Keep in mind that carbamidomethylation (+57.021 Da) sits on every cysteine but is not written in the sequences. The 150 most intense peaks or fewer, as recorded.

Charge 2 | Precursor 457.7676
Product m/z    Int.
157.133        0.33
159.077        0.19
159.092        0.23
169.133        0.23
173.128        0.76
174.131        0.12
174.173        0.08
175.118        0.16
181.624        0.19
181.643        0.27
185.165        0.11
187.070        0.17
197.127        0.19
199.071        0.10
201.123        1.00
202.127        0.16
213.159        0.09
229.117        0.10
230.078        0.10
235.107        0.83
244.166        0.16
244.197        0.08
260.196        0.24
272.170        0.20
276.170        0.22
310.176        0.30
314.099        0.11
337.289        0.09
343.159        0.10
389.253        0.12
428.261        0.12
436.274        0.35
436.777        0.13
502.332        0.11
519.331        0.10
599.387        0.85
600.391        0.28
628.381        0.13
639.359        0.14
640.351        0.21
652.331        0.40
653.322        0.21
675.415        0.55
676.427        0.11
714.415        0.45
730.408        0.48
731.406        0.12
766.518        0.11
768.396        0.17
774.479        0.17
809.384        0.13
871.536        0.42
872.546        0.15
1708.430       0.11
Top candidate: SIDPILTR 99%
PTMs: none
Elemental formula: C40H71N11O13
Error: -2.9 ppm
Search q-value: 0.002
Protein: Major facilitator superfamily domain-containing protein YCR023C (YCR023C, P25351)
Order not shown by the fragments: S1-I2
Peak identities:
y1+: 175.12
y2+: 276.17
y3+: 389.25
y4+: 502.33
y5+: 599.39
y6+: 714.42
b2+: 201.12
b6+: 639.36
a2+: 173.13
a2+ isotope: 174.13
b2+ isotope: 202.13
y5+ isotope: 600.39

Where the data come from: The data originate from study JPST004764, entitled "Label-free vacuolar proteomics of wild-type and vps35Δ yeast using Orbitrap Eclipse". Species of origin: Saccharomyces cerevisiae. Sample conditions: strain: BY4741; material: isolated vacuoles; genotype: wild type; time: stationary phase. Cleavage enzyme: trypsin. Spectra from Orbitrap Eclipse, fragmentation method HCD.